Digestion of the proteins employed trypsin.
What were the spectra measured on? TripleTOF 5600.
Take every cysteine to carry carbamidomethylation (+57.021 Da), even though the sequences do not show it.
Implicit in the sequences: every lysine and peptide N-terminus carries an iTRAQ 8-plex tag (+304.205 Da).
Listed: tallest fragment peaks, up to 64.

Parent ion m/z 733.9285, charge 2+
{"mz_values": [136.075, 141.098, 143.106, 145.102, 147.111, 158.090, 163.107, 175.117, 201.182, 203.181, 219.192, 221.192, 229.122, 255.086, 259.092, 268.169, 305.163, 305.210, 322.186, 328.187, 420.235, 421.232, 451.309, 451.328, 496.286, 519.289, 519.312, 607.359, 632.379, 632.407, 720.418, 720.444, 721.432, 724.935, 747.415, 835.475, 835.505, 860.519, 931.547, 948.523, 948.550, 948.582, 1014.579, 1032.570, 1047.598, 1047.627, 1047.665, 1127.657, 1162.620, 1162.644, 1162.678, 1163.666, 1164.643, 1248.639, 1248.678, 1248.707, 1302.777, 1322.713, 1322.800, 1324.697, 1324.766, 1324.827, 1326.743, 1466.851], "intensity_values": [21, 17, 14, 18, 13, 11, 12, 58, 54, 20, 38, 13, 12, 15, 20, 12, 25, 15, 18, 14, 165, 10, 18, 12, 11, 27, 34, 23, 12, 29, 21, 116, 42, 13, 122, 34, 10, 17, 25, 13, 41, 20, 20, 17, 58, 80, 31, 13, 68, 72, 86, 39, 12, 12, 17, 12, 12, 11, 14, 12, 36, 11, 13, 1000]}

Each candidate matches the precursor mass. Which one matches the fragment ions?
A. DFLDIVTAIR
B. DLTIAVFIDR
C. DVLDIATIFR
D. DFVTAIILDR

C; DVLDIATIFR. b and y ions matched in the spectrum: 3 for A, 4 for B, 13 for C and 3 for D.

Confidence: 0.99
Peak assignments:
158.090,y1-NH3
175.117,y1
305.163,y2-NH3
322.186,y2
328.187,internal VLD
420.235,b1
519.289,y4-NH3
519.312,b2
607.359,y5
632.407,b3
720.444,y6
724.935,prec-H2O++
747.415,b4
835.475,y7
860.519,b5
931.547,b6
948.550,y8
1014.579,b7-H2O
1032.570,b7
1047.627,y9
1127.657,b8-H2O
1466.851,prec